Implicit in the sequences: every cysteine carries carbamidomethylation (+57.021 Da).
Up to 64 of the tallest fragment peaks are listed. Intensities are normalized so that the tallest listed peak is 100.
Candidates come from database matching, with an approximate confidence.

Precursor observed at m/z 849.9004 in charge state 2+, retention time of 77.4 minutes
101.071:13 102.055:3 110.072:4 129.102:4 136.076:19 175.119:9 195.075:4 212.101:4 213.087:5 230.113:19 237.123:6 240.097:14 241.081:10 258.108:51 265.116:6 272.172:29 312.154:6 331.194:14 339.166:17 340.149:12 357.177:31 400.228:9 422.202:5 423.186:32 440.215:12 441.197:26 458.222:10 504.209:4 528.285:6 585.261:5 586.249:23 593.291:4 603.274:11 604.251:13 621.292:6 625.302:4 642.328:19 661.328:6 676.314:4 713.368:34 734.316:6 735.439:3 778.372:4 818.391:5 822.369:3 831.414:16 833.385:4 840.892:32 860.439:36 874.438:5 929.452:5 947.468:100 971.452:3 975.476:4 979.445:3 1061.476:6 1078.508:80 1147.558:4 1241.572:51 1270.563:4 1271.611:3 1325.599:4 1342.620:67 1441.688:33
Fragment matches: y_1 +R (175.119); y_2 +P (272.172); y_3 +Q (400.228); y_4 +Q (528.285); y_5 +N (642.328); y_6 +A (713.368); y_7 +F (860.439); y_8 +S (947.468); y_9 +M (1078.508); y_10 +Y (1241.572); y_11 +T (1342.620); y_12 +V (1441.688); b_2 +QE (258.108); b_3 +V (357.177); b_4 +T (458.222); b_5 +Y (621.292); y_5-NH3 (625.302); y_8-H2O (929.452); y_9-NH3 (1061.476); y_11-NH3 (1325.599); b_2-H2O (240.097); b_2-NH3 (241.081); b_3-H2O (339.166); b_3-NH3 (340.149); b_4-H2O (440.215); b_4-NH3 (441.197); b_5-H2O (603.274); b_6-H2O (734.316); a_1 (101.071); a_2 (230.113); a_5 (593.291); parent-H2O++ (840.892); TY-CO internal (237.123); TY internal (265.116); immonium E (102.055); immonium Y (136.076)
Matches:
  QEVTYMSFANQQPR - firm
Modifications: none | Formula: C73H111N21O24S | Mass error: +1.8 ppm | Bonds covered: 12 of 13 | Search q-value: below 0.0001 | Neutral mass: 1697.786 Da | Order not fixed by the main ion series: Q1-E2

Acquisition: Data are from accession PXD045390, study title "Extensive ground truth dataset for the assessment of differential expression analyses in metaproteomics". Proteolytic enzyme: trypsin. The instrument was Orbitrap Exploris 480, and the fragmentation method was HCD.